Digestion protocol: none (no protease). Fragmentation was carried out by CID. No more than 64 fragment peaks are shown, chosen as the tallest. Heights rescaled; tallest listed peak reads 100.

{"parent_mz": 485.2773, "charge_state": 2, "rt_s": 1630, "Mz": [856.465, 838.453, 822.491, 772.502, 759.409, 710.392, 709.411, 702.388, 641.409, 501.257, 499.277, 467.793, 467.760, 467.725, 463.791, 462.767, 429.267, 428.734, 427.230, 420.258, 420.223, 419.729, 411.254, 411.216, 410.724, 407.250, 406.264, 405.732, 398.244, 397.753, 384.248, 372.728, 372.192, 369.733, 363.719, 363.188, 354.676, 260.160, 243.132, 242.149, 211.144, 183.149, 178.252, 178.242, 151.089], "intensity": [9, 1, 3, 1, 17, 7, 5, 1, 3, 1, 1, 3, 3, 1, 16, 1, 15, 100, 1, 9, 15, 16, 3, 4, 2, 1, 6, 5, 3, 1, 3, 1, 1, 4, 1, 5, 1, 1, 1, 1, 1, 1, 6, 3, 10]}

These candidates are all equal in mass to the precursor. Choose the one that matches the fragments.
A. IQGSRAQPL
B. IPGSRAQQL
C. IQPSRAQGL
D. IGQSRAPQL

B - IPGSRAQQL.

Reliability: 99%
Peak assignments: [(183.149, "a2"), (211.144, "b2"), (242.149, "y2-H2O"), (243.132, "y2-NH3"), (260.160, "y2"), (410.724, "b8-H2O(2+)"), (411.216, "b8-NH3(2+)"), (419.729, "b8(2+)"), (420.223, "y8-NH3(2+)"), (428.734, "y8(2+)"), (702.388, "y6"), (710.392, "b7"), (759.409, "y7"), (838.453, "b8"), (856.465, "y8")]